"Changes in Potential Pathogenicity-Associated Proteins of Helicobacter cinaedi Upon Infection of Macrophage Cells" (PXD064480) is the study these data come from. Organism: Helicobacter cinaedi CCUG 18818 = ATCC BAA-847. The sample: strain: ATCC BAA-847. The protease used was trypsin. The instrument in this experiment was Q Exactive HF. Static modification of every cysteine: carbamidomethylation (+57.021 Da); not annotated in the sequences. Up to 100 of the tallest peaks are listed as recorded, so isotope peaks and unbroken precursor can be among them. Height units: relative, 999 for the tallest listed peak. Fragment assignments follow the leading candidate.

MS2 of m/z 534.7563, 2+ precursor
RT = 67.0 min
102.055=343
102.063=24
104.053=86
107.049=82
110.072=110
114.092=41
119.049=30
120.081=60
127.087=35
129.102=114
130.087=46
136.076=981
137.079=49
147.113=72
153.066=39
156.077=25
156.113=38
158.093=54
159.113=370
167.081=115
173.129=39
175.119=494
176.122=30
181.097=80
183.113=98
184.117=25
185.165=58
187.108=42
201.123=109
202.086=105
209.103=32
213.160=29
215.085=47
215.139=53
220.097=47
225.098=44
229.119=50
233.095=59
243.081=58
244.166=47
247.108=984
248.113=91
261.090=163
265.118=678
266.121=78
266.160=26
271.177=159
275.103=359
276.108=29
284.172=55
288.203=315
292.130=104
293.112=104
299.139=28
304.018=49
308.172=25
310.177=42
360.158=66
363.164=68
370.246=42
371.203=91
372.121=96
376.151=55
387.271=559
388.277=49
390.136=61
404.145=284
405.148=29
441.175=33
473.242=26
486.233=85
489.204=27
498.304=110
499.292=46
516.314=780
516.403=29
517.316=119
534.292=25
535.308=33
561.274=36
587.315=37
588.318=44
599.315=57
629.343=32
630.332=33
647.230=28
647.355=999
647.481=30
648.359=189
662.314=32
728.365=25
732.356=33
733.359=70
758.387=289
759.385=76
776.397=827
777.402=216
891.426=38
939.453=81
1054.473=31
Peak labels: y5 (647.355), immonium Y (136.076), y6 (776.397), y4 (516.314), a2 (265.118), y3 (387.271), y1 (175.119), b2-H2O (275.103), a1 (102.055), y2 (288.203), y6-H2O (758.387), b3-H2O (404.145), y6 13C (777.402), y5 13C (648.359), internal EM (261.090), y2-NH3 (271.177), y4 13C (517.316), y4-H2O (498.304), internal EV-CO (201.123), b2 (293.112), internal EME-H2O (372.121), immonium M (104.053), y7 (939.453), a2 13C (266.121), y6-H2O 13C (759.385), internal MEV (360.158), internal EME (390.136), internal EM-CO (233.095), internal EM-H2O (243.081), internal VI-CO (185.165), y1-NH3 (158.093), internal EV (229.119), y3 13C (388.277), immonium Y 13C (137.079), y4-NH3 (499.292), y3-NH3 (370.246), y5-NH3 (630.332), y5-H2O (629.343), y1 13C (176.122), b2-H2O 13C (276.108), b3-H2O 13C (405.148), internal VI (213.160), internal EMEV (489.204), internal MEVI (473.242)
Proposed peptides:
* EYEMEVIR | 0.99
Modifications: none
Chemical formula: C46H73N11O16S
Monoisotopic mass: 1067.4957 Da
Precursor mass error: +2.2 ppm
Intensity explained: 69%
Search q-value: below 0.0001
Source protein: Carbamoyl phosphate synthase large chain (carB, A0AAI8QGU9)
Location: 213-220
Species: Helicobacter cinaedi
Residues the ladder does not order: none